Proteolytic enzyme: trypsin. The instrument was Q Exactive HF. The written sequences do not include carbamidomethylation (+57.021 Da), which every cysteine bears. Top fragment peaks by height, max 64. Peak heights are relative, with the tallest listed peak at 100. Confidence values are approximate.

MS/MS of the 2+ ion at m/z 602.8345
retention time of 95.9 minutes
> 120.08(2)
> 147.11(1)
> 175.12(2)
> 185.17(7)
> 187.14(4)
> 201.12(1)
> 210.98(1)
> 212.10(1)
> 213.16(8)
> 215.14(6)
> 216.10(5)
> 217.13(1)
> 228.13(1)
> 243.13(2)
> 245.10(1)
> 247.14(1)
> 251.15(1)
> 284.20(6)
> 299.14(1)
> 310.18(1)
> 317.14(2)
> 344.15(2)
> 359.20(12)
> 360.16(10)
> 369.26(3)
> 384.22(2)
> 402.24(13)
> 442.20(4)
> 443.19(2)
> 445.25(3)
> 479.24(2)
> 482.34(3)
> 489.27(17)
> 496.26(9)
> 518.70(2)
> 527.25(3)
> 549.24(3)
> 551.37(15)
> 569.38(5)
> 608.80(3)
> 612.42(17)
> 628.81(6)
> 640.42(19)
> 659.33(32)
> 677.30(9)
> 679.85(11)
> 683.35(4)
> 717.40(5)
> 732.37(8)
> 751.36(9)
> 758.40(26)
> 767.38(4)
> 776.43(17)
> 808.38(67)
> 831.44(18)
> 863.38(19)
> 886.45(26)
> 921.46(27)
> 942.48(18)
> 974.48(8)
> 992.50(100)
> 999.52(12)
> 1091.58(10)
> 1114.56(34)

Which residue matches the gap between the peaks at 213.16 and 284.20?
Observed difference: 71.04. Matching residue: alanine (A). Residue mass: 71.04.

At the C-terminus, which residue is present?
K, lysine.

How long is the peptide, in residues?
Its length is 12 residues.

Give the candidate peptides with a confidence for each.
IVALGFDSPTGK
Estimated confidence: almost certain, 99%

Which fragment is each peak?
147.11 [y1+]; 402.24 [y4+]; 489.27 [y5+]; 751.36 [y7+]; 808.38 [y8+]; 921.46 [y9+]; 992.50 [y10+]; 1091.58 [y11+]; 213.16 [b2+]; 284.20 [b3+]; 384.22 [y4-H2O+]; 185.17 [a2+]; 120.08 [immonium F]
Probable co-eluting peptide: TNTQPFDLQVYHPSR [z=3] - 175.12 [y1+]; 216.10 [b2+]; 317.14 [b3+]; 359.20 [y3+]; 496.26 [y4+]; 659.33 [y5+]; 758.40 [y6+]; 886.45 [y7+]; 1114.56 [y9+]